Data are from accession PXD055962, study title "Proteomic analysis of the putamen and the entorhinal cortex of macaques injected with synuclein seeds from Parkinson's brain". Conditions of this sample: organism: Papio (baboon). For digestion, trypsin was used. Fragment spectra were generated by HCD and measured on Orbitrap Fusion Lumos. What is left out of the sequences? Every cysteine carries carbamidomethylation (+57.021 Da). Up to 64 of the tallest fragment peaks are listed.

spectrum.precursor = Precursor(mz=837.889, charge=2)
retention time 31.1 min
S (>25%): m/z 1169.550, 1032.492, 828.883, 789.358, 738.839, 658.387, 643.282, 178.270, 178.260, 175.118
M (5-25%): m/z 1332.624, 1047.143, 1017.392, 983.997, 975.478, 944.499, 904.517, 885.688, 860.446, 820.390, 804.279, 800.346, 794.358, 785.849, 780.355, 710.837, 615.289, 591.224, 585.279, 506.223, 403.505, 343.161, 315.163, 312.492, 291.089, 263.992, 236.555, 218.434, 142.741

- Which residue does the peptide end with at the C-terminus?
  Arginine (R).

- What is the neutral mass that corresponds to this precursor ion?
  The value is 1673.763 Da, the product of (m/z − 1.00728) and 2.

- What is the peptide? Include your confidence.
  PTGSYHGDSDLQLER (99%)

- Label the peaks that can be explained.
  175.118  y(1)
315.163  a(4)
343.161  b(4)
506.223  b(5)
585.279  y(10)++
615.289  a(6)
643.282  b(6)
658.387  y(5)
738.839  y(13)++
780.355  y(14)-H2O++
789.358  y(14)++
828.883  p-H2O++
860.446  y(7)
975.478  y(8)
1017.392  b(10)
1032.492  y(9)
1169.550  y(10)
1332.624  y(11)

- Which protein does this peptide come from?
  Tubulin beta chain (TUBB2B, A0A8I5QZK9, Papio anubis), residues 32 to 46.